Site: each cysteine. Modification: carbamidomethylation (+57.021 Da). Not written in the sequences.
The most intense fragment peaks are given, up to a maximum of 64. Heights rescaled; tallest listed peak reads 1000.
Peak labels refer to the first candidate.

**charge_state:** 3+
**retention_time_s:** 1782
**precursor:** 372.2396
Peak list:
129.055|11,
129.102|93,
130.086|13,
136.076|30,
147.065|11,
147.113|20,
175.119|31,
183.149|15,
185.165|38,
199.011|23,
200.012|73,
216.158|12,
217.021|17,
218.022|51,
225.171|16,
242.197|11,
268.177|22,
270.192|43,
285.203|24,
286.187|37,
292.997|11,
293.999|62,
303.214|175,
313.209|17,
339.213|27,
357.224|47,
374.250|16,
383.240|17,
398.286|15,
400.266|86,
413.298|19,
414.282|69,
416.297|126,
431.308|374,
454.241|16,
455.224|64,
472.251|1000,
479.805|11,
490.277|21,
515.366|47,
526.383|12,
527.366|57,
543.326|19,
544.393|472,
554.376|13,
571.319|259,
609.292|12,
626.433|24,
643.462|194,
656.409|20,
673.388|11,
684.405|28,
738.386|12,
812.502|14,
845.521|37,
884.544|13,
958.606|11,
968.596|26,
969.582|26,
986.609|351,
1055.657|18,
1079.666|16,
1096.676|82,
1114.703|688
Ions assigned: b4+ = 472.251; p+ = 1114.703; y4+ = 544.393; y3+ = 431.308; b5+ = 571.319; y5+ = 643.462; y2+ = 303.214; y1-H2O+ = 129.102; y3-NH3+ = 414.282; b4-NH3+ = 455.224; y4-NH3+ = 527.366; b3+ = 357.224; b2+ = 270.192; y7+ = 845.521; y2-NH3+ = 286.187; b6+ = 684.405; b3-H2O+ = 339.213; b8+ = 968.596; y5-NH3+ = 626.433; y2-H2O+ = 285.203; a6+ = 656.409; y1+ = 147.113; a5+ = 543.326; y3-H2O+ = 413.298; b4-H2O+ = 454.241; int. LKR = 398.286; b7+ = 812.502; y1-NH3+ = 130.086; y3++ = 216.158; y4-H2O+ = 526.383; y8+ = 958.606; a2+ = 242.197; y8++ = 479.805
Interpretation: RLSDVLKRK
Confidence: 99%
Not ruled out: none in contention
Formula: C48H91N17O13
Cleavages seen: 8 of 8
Source protein: E3 ubiquitin-protein ligase TRIP12 (TRIP12, Q14669)
Organism: Homo sapiens
Measured neutral mass: 1113.697 Da
Order not fixed by the main ion series: none

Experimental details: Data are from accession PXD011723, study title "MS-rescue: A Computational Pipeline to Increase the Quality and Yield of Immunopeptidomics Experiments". Organism(s): Homo sapiens. Protease: none. The experiment used Orbitrap Fusion Lumos as its mass spectrometer.